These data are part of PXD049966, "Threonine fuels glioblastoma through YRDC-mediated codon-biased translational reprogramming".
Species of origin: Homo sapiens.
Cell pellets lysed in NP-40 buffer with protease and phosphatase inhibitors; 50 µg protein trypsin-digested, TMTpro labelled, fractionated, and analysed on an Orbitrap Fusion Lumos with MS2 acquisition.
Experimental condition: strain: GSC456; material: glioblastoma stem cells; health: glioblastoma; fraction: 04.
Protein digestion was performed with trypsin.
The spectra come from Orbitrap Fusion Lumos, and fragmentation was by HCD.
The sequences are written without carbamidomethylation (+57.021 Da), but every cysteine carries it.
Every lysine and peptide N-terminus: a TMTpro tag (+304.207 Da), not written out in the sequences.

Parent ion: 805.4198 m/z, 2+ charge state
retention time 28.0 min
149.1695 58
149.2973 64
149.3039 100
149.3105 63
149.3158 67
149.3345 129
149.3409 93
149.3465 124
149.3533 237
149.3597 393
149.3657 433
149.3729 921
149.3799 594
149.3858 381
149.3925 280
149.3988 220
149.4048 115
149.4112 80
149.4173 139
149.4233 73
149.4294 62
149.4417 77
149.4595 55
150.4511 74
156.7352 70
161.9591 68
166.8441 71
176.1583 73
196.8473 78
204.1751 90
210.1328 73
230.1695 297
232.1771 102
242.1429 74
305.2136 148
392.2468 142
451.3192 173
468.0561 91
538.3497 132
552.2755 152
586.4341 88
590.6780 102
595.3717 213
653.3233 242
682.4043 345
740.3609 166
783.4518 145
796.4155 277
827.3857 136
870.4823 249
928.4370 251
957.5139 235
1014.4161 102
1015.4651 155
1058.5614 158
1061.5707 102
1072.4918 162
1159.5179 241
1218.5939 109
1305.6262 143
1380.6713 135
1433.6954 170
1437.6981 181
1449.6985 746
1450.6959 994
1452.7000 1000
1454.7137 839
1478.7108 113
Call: SCTSSTSGSK (very strong, 99%)
PTMs: only the fixed ones
Calculated mass: 1608.8274 Da
Error: -1.5 ppm
Backbone bonds with an ion: 9 of 9
Taxon: Homo sapiens
Residues whose order the peaks leave open: none
Interpreted peaks:
451.3192 y1
538.3497 y2
595.3717 y3
682.4043 y4
783.4518 y5
870.4823 y6
957.5139 y7
1058.5614 y8
1218.5939 y9
392.2468 b1
552.2755 b2
653.3233 b3
740.3609 b4
827.3857 b5
928.4370 b6
1015.4651 b7
1072.4918 b8
1159.5179 b9
796.4155 p-H2O²⁺
305.2136 tag ion